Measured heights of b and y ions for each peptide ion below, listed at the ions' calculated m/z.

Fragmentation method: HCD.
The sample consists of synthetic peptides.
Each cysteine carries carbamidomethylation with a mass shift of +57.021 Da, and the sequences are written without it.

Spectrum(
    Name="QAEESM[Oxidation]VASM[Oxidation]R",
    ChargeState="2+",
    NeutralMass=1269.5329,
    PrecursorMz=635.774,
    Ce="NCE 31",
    mz_array=[175.119, 200.103, 322.154, 329.146, 407.183, 409.186, 458.188, 471.705, 480.223, 536.226, 545.220, 579.292, 726.327, 813.359, 942.402, 1071.445, 1142.482],
    intensity_array=[50, 55, 12, 20, 14, 75, 19, 3, 100, 7, 2, 36, 31, 64, 26, 54, 5],
    label=["y1", "b2", "y2", "b3", "y7^2+", "y3", "b4", "y8^2+", "y4", "y9^2+", "b5", "y5", "y6", "y7", "y8", "y9", "y10"]
)

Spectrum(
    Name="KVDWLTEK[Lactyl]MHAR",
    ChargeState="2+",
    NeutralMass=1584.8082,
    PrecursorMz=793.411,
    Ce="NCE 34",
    mz_array=[175.119, 228.171, 246.156, 343.198, 383.215, 514.255, 529.277, 529.277, 622.316, 642.361, 679.830, 714.372, 843.414, 944.462, 1057.546, 1072.567, 1203.608, 1243.625, 1340.667, 1358.652, 1457.721],
    intensity_array=[31, 7, 11, 24, 11, 11, 10, 10, 2, 8, 5, 24, 20, 100, 60, 4, 3, 47, 4, 57, 16],
    label=["y1", "b2", "y2", "b3", "y3", "y4", "y8^2+", "b4", "y9^2+", "b5", "y10^2+", "y5", "y6", "y7", "y8", "b8", "b9", "y9", "b10", "y10", "y11"]
)

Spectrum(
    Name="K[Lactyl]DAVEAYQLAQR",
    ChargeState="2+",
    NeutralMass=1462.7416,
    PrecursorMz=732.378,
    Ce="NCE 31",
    mz_array=[175.119, 303.178, 316.150, 374.215, 387.187, 425.203, 425.233, 486.256, 487.299, 615.298, 615.357, 686.336, 778.421, 849.458, 978.500, 1077.569, 1090.542, 1148.606, 1263.633],
    intensity_array=[82, 6, 77, 16, 100, 4, 6, 31, 15, 6, 22, 14, 35, 51, 99, 14, 11, 61, 19],
    label=["y1", "y2", "b2", "y3", "b3", "b7^2+", "y7^2+", "b4", "y4", "b5", "y5", "b6", "y6", "y7", "y8", "y9", "b9", "y10", "y11"]
)

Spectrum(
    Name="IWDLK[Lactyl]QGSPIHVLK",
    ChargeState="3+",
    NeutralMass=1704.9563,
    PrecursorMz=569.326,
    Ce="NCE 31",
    mz_array=[147.113, 248.666, 260.197, 300.171, 305.208, 353.734, 359.265, 364.703, 397.250, 415.198, 425.761, 428.732, 457.243, 489.790, 496.324, 500.759, 528.282, 589.848, 609.408, 646.390, 674.356, 703.904, 706.461, 723.891, 728.398, 780.433, 793.493, 796.943, 850.515, 856.456, 913.478, 978.573, 1097.563, 1178.689, 1291.773, 1406.800, 1446.774],
    intensity_array=[63, 3, 39, 61, 1, 26, 21, 7, 5, 79, 1, 8, 8, 3, 46, 1, 18, 27, 8, 15, 2, 26, 97, 2, 18, 2, 22, 12, 100, 1, 3, 45, 1, 17, 3, 3, 1],
    label=["y1", "y4^2+", "y2", "b2", "y5^2+", "y6^2+", "y3", "b5^2+", "y7^2+", "b3", "y8^2+", "b6^2+", "b7^2+", "y9^2+", "y4", "b8^2+", "b4", "y10^2+", "y5", "y11^2+", "b11^2+", "y12^2+", "y6", "b12^2+", "b5", "b13^2+", "y7", "y13^2+", "y8", "b6", "b7", "y9", "b9", "y10", "y11", "y12", "b12"]
)

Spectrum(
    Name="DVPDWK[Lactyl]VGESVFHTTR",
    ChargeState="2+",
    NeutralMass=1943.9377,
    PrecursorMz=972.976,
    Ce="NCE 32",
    mz_array=[175.119, 215.103, 276.167, 312.155, 377.214, 427.182, 514.273, 549.759, 613.262, 661.342, 666.849, 759.889, 760.410, 813.378, 817.402, 847.442, 865.928, 976.485, 1033.506, 1132.575, 1332.691, 1518.770, 1669.786, 1730.850, 1770.833],
    intensity_array=[23, 4, 5, 6, 15, 1, 13, 1, 1, 14, 5, 13, 12, 5, 9, 15, 47, 15, 100, 59, 32, 2, 1, 4, 2],
    label=["y1", "b2", "y2", "b3", "y3", "b4", "y4", "b9^2+", "b5", "y5", "y11^2+", "y12^2+", "y6", "b6", "y13^2+", "y7", "y14^2+", "y8", "y9", "y10", "y11", "y12", "b14", "y14", "b15"]
)

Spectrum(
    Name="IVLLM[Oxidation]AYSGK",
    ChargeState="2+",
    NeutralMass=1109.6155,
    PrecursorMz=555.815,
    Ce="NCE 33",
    mz_array=[147.113, 204.134, 213.160, 291.166, 326.244, 336.655, 393.197, 449.739, 454.230, 525.267, 672.302, 785.386, 898.470, 997.539],
    intensity_array=[20, 9, 100, 29, 18, 4, 10, 3, 28, 37, 54, 53, 87, 19],
    label=["y1", "y2", "b2", "y3", "b3", "y6^2+", "y7^2+", "y8^2+", "y4", "y5", "y6", "y7", "y8", "y9"]
)

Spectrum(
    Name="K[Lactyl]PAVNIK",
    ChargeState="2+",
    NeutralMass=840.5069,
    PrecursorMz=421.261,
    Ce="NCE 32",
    mz_array=[147.113, 260.197, 298.176, 321.203, 374.240, 468.282, 473.308, 544.345, 582.325, 641.398, 695.409],
    intensity_array=[100, 2, 3, 19, 3, 2, 4, 12, 4, 53, 3],
    label=["y1", "y2", "b2", "y6^2+", "y3", "b4", "y4", "y5", "b5", "y6", "b6"]
)

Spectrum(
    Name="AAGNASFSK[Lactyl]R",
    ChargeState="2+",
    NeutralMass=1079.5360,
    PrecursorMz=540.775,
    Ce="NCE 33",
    mz_array=[143.081, 175.119, 200.103, 314.146, 375.235, 384.206, 385.183, 462.267, 472.215, 609.336, 696.367, 767.405, 881.448, 938.469, 1009.506],
    intensity_array=[28, 28, 8, 11, 5, 1, 9, 32, 1, 57, 100, 56, 16, 50, 4],
    label=["b2", "y1", "b3", "b4", "y2", "y6^2+", "b5", "y3", "b6", "y4", "y5", "y6", "y7", "y8", "y9"]
)

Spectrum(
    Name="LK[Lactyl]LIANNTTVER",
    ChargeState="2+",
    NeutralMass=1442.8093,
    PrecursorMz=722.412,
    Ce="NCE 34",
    mz_array=[175.119, 304.162, 314.207, 403.230, 427.292, 504.278, 540.376, 605.325, 665.870, 719.368, 833.411, 904.448, 1017.532, 1130.616, 1330.733],
    intensity_array=[17, 5, 76, 1, 41, 4, 2, 5, 1, 8, 24, 77, 70, 100, 1],
    label=["y1", "y2", "b2", "y3", "b3", "y4", "b4", "y5", "y11^2+", "y6", "y7", "y8", "y9", "y10", "y11"]
)

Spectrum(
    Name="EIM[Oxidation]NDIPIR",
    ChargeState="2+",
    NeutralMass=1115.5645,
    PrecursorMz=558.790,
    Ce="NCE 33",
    mz_array=[175.119, 243.134, 288.203, 385.256, 437.726, 498.340, 613.367, 727.410, 874.445],
    intensity_array=[100, 21, 27, 97, 7, 41, 28, 33, 11],
    label=["y1", "b2", "y2", "y3", "y7^2+", "y4", "y5", "y6", "y7"]
)

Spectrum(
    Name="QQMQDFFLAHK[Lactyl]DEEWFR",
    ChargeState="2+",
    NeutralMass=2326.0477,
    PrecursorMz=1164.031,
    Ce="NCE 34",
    mz_array=[175.119, 257.124, 388.165, 508.267, 637.309, 766.352, 881.379, 1081.495, 1218.554, 1289.591, 1402.675, 1549.743, 1696.812, 1811.839],
    intensity_array=[100, 36, 18, 26, 14, 50, 23, 52, 97, 57, 55, 33, 31, 18],
    label=["y1", "b2", "b3", "y3", "y4", "y5", "y6", "y7", "y8", "y9", "y10", "y11", "y12", "y13"]
)